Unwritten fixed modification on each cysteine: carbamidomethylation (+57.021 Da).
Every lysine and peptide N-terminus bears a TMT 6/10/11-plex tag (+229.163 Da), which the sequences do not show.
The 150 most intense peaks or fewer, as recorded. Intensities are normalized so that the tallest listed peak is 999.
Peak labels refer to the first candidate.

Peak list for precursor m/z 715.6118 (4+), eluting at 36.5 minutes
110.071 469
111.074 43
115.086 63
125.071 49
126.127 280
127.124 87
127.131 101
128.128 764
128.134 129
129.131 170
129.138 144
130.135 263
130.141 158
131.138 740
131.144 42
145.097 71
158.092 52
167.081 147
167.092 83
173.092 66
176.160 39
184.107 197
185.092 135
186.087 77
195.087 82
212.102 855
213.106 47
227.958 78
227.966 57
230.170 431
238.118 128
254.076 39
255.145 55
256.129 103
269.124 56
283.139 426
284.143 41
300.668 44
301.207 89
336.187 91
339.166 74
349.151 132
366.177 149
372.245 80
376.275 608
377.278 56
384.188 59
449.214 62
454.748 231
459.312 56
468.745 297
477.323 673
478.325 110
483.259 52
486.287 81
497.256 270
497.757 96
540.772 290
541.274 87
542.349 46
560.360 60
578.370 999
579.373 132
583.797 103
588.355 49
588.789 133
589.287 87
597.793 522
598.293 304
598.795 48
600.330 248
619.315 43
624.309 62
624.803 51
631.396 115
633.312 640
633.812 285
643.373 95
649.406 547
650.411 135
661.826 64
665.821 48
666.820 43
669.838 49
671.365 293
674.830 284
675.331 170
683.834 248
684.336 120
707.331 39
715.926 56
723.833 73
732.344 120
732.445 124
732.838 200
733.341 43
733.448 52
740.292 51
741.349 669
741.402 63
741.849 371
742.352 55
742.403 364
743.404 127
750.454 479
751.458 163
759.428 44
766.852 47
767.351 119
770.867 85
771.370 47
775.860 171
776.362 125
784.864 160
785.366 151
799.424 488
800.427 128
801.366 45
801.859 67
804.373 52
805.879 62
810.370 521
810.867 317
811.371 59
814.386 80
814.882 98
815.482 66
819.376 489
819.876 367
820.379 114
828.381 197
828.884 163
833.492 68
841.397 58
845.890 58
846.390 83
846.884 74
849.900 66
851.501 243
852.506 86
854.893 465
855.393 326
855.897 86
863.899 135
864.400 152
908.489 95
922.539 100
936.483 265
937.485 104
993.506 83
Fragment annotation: 376.28 [y1 +K], 477.32 [y2 +T], 578.37 [y3 +T], 649.41 [y4 +A], 750.45 [y5 +T], 851.50 [y6 +T], 922.54 [y7 +A], 301.21 [b1 +A], 372.25 [b2 +A], 486.29 [b3 +N], 600.33 [b4 +N], 671.37 [b5 +A], 742.40 [b6 +A], 799.42 [b7 +G], 936.48 [b8 +H], 468.75 [b8^2+], 993.51 [b9 +G], 497.26 [b9^2+], 540.77 [b10^2+ +S], 597.79 [b11^2+ +N], 633.31 [b12^2+ +A], 683.83 [b13^2+ +T], 741.35 [b14^2+ +D], 784.86 [b15^2+ +S], 828.38 [b16^2+ +S], 863.90 [b17^2+ +A], 459.31 [y2-H2O], 560.36 [y3-H2O], 631.40 [y4-H2O], 732.45 [y5-H2O], 833.49 [y6-H2O], 588.79 [b11-H2O^2+], 624.31 [b12-H2O^2+], 674.83 [b13-H2O^2+], 732.34 [b14-H2O^2+], 732.84 [b14-NH3^2+], 775.86 [b15-H2O^2+], 819.38 [b16-H2O^2+], 854.89 [b17-H2O^2+], 643.37 [a5], 908.49 [a8], 145.10 [AT-CO internal], 158.09 [AN-CO internal], 167.09 [GH-CO internal], 173.09 [AT internal], 184.11 [PN-CO internal], 186.09 [AN internal], 195.09 [GH internal], 212.10 [PN internal], 238.12 [SAP-H2O internal], 256.13 [SAP internal], 283.14 [APN internal], 384.19 [PNAT internal], 110.07 [immonium H], 230.17 [intact tag], 126.13 [reporter], 127.12 [reporter], 127.13 [reporter], 128.13 [reporter], 128.13 [reporter], 129.13 [reporter], 129.14 [reporter], 130.14 [reporter], 130.14 [reporter], 131.14 [reporter], 131.14 [reporter], 111.07 [immonium H 13C], 213.11 [PN internal 13C], 284.14 [APN internal 13C], 377.28 [y1 13C], 478.33 [y2 13C], 497.76 [b9^2+ 13C], 541.27 [b10^2+ 13C], 579.37 [y3 13C], 589.29 [b11-H2O^2+ 13C], 598.29 [b11^2+ 13C], 598.80 [b11^2+ 13C2], 633.81 [b12^2+ 13C], 650.41 [y4 13C], 675.33 [b13-H2O^2+ 13C], 684.34 [b13^2+ 13C], 733.34 [b14-NH3^2+ 13C], 733.45 [y5-H2O 13C], 741.85 [b14^2+ 13C], 742.35 [b14^2+ 13C2], 743.40 [b6 13C], 751.46 [y5 13C], 776.36 [b15-H2O^2+ 13C], 785.37 [b15^2+ 13C], 800.43 [b7 13C], 819.88 [b16-H2O^2+ 13C], 820.38 [b16-H2O^2+ 13C2], 828.88 [b16^2+ 13C], 852.51 [y6 13C], 855.39 [b17-H2O^2+ 13C], 855.90 [b17-H2O^2+ 13C2], 864.40 [b17^2+ 13C], 937.49 [b8 13C]
Candidates:
1) AANNAAGHGSNATDSSAPNATTATTK, probability 99%
Chemical formula: C110[13C]8H193N35[15N]2O45; Theoretical neutral mass: 2858.4160 Da; Error: +0.7 ppm; Backbone bonds with an ion: 24 of 25; Protein match: Trailer hitch, isoform H (tral, M9PF20); Location: 615-640; Protein's organism: Drosophila melanogaster; Observed mass: 2858.418 Da

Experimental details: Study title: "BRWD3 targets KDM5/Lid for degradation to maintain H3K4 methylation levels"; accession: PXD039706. Source organism: Drosophila melanogaster. Sample conditions: material: embryos; time: 18-24 h after egg laying; extract: anti-HA immunoprecipitation; mixed conditions: BRWD3-HA IP and Oregon-R control IP, 3 replicates each. The enzyme used for digestion was trypsin. Acquisition: HCD on Orbitrap Fusion.